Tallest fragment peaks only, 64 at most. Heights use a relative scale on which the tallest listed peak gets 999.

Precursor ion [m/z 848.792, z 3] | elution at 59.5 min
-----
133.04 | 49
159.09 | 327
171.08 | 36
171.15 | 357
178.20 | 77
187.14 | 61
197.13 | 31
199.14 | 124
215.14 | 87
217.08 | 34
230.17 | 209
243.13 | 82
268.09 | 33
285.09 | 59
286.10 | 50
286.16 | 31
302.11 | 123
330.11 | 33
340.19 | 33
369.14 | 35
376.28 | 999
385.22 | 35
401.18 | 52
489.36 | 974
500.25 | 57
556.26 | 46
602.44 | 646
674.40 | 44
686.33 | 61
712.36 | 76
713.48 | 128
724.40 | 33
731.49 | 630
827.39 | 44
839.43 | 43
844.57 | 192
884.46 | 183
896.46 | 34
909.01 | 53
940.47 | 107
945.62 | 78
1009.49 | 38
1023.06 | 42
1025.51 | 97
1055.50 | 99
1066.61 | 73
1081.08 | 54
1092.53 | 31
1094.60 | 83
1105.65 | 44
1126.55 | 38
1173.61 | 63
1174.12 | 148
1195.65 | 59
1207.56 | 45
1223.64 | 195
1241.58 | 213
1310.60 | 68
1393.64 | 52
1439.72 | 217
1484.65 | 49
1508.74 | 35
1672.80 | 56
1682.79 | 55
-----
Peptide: VVWDLDRPLETDC(+57.02)TLELLK(+229.16)
How sure: 99%
Bond coverage: 14 of 18; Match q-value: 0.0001; Precursor neutral mass: 2543.354 Da; Residues whose order the peaks leave open: L5-D6, P8-L9, T11-D12
Identified fragments:
376.28 → y1 +K(+229.16)
489.36 → y2 +L
602.44 → y3 +L
731.49 → y4 +E
844.57 → y5 +L
945.62 → y6 +T
1105.65 → y7 +C(+57.02)
909.01 → y13^2
1023.06 → y15^2 +LD
1173.61 → y17^2 +WD
199.14 → b2 +VV
385.22 → b3 +W
500.25 → b4 +D
884.46 → b7 +LDR
1094.60 → b9 +PL
1223.64 → b10 +E
1439.72 → b12 +TD
713.48 → y4-H2O
1682.79 → b14-H2O
171.15 → a2
1066.61 → a9
1195.65 → a10
187.14 → int. TL-CO
197.13 → int. TL-H2O
215.14 → int. TL
217.08 → int. TD
243.13 → int. LE
286.16 → int. VW
302.11 → int. WD
340.19 → int. PLE
401.18 → int. VWD
556.26 → int. PLETD
133.04 → Imm-C(cam)
159.09 → Imm-W
230.17 → whole tag
1174.12 → y17^2 isotope

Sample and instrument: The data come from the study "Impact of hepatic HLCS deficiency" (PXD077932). Sampled organism(s): Mus musculus. Conditions of this sample: run type: fraction series; material: liver; genotype: Hlcs floxed; time: 24 h fasted; tmt mix: eGFP-injected control and iCre-injected Hlcs liver knockout; fraction: 1. Proteins were proteolysed with trypsin. The fragmentation method was HCD, and the measurements were made on Orbitrap Fusion Lumos.